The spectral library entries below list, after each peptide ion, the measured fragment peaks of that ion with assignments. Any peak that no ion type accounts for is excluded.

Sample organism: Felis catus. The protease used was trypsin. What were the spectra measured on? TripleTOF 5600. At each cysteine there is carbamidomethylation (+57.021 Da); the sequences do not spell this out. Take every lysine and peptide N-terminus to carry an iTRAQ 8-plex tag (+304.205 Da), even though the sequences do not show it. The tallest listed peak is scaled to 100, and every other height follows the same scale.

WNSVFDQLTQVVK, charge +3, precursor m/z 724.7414
305.211 16 intact tag
451.313 100 y(1)
491.286 28 b(1)
550.375 76 y(2)
605.325 28 b(2)
649.449 29 y(3)
674.359 8 b(3)-18
692.375 22 b(3)
760.494 7 y(4)-17
773.420 13 b(4)-18
774.408 7 b(4)-17
777.512 9 y(4)
791.426 74 b(4)
878.568 9 y(5)
938.495 16 b(5)
1053.535 33 b(6)
1181.579 31 b(7)
Probability: 0.99

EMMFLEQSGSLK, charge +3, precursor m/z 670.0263
102.054 10 imm. E
104.054 9 imm. M
434.253 44 b(1)
451.314 85 y(1)
537.300 13 a(2)
564.401 14 y(2)
565.291 33 b(2)
651.430 11 y(3)
696.326 100 b(3)
708.464 14 y(4)
795.480 12 y(5)
843.413 37 b(4)
956.483 14 b(5)
Probability: 0.99

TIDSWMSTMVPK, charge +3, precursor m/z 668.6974
104.053 16 imm. M
159.093 39 imm. W
274.687 13 y(2)(2+)
305.212 19 intact tag
451.312 59 y(1)
548.369 100 y(2)
634.367 34 b(3)
703.395 14 b(4)-18
721.399 27 b(4)
879.484 10 a(5)
889.460 9 b(5)-18
907.481 18 b(5)
1038.519 8 b(6)
Probability: 0.99